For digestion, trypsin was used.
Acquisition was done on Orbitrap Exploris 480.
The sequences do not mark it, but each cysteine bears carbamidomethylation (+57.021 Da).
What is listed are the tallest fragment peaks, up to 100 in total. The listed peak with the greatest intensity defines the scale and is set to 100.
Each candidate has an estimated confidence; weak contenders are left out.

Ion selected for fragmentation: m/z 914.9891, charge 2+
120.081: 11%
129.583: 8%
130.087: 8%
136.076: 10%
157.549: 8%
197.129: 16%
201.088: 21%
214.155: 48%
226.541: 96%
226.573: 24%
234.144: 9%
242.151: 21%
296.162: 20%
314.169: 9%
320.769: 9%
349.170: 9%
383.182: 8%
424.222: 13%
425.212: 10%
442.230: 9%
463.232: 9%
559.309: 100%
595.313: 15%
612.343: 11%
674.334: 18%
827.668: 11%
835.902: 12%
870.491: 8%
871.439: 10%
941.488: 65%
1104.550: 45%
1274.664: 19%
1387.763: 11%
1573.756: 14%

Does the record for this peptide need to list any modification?
Nope.

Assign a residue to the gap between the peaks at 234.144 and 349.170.
The separation is 115.026, consistent with aspartate (D) at residue mass 115.027.

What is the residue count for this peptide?
The peptide is 17 residues long.

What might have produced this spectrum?
1. QIAELGIYPAVDPLDSK - confident

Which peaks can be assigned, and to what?
- 234.14: y(2) +SK
- 349.17: y(3) +D
- 559.31: y(5) +PL
- 674.33: y(6) +D
- 941.49: y(9) +PAV
- 1104.55: y(10) +Y
- 1274.66: y(12) +GI
- 1387.76: y(13) +L
- 242.15: b(2) +QI
- 442.23: b(4) +AE
- 612.34: b(6) +LG
- 130.09: y(1)-NH3
- 296.16: b(3)-NH3
- 424.22: b(4)-H2O
- 595.31: b(6)-NH3
- 871.44: b(8)-NH3
- 214.16: a(2)
- 201.09: int(AE)
- 314.17: int(IAE)
- 136.08: imm(Y)

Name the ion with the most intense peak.
The peak at m/z 559.309 is the ion y(5), which here means the last 5 residues (PLDSK), charge 1+.

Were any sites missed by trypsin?
No missed sites.

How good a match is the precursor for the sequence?
Theory gives m/z 914.9882; the error is then +1.0 ppm.